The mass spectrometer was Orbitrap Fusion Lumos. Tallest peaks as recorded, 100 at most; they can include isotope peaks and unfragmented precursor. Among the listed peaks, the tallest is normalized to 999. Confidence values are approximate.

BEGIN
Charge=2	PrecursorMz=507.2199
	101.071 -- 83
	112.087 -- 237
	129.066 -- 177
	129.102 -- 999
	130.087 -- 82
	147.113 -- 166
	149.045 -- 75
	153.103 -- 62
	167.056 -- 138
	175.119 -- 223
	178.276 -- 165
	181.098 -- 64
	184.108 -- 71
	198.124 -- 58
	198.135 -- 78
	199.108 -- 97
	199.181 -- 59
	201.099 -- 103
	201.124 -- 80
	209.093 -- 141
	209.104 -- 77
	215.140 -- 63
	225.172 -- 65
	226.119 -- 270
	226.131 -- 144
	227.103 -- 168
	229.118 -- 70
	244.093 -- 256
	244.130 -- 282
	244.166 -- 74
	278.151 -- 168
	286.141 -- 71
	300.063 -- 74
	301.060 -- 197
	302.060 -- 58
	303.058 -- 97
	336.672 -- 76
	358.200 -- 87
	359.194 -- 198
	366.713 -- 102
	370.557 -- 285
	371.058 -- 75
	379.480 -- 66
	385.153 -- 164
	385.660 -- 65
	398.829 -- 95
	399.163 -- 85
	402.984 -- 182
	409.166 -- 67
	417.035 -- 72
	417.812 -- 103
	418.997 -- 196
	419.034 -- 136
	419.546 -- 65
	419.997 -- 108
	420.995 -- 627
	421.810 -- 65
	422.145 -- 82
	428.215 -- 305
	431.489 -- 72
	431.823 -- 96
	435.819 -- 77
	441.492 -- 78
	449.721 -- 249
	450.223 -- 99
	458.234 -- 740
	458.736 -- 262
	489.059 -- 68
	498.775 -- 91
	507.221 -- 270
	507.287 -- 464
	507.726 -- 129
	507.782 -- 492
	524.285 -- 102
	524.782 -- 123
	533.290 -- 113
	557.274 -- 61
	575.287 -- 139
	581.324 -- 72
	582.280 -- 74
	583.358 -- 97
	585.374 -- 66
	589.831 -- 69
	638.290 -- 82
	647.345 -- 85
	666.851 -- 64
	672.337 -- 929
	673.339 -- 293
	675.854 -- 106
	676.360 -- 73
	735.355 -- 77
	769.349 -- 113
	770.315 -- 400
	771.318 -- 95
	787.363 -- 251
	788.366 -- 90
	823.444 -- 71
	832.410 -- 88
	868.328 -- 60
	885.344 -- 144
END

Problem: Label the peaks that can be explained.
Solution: 147.11 = y1 | 359.19 = y3 | 770.32 = y6 | 385.66 = y6(2+) | 885.34 = y7 | 244.13 = b2 | 129.10 = y1-H2O | 130.09 = y1-NH3 | 428.22 = y4-H3PO4 | 575.29 = y5-H3PO4 | 672.34 = y6-H3PO4 | 336.67 = y6-H3PO4(2+) | 787.36 = y7-H3PO4 | 226.12 = b2-H2O | 227.10 = b2-NH3 | 557.27 = b5-H3PO4 | 769.35 = b7-H3PO4 | 458.23 = parent-H3PO4(2+) | 507.22 = parent(2+) | 458.74 = parent-H3PO4(2+)+i | 507.73 = parent(2+)+i | 673.34 = y6-H3PO4+i | 771.32 = y6+i | 788.37 = y7-H3PO4+i

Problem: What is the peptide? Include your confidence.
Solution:
1. KDPFS[Phospho]PDK	0.99

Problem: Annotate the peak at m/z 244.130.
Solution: The identity of the m/z 244.130 peak is b2: the first 2 residues (KD), charge 1+.